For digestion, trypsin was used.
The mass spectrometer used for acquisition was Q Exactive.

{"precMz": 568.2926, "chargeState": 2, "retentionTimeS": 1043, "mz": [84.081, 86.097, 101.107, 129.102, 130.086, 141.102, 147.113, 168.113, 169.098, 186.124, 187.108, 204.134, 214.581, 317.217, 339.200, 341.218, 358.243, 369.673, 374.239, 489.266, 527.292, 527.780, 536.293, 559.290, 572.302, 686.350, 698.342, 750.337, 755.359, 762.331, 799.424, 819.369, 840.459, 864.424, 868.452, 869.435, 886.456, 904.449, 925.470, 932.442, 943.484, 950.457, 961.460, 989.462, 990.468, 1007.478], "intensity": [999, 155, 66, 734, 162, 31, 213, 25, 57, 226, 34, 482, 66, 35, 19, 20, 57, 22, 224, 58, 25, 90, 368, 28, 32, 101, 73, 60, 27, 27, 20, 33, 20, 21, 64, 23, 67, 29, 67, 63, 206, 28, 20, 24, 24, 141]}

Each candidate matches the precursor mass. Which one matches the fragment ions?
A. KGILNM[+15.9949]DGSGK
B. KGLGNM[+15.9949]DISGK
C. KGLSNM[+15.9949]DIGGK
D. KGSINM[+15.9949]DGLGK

Best fit: D
Ion types: b and y; matched: 7 for A, 7 for B, 11 for C and 13 for D.

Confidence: 99%
Fragment ions: 84.081: imm(K-17), 129.102: y1-18, 204.134: y2, 536.293: precursor-64^2, 186.124: b2, 374.239: y4, 147.113: y1, 943.484: y10-64, 130.086: y1-17, 86.097: imm(L/I), 1007.478: y10, 698.342: b7-64, 886.456: y9-64, 925.470: b10-64, 101.107: a1, 868.452: b9-64, 932.442: b9, 750.337: y7, 489.266: y5, 169.098: b2-17, 317.217: y3, 187.108: y2-17, 819.369: b8, 572.302: y6-64, 904.449: a9, 559.290: precursor-18^2, 950.457: y9, 762.331: b7, 168.113: b2-18, 990.468: y10-17, 989.462: b10, 799.424: y8-64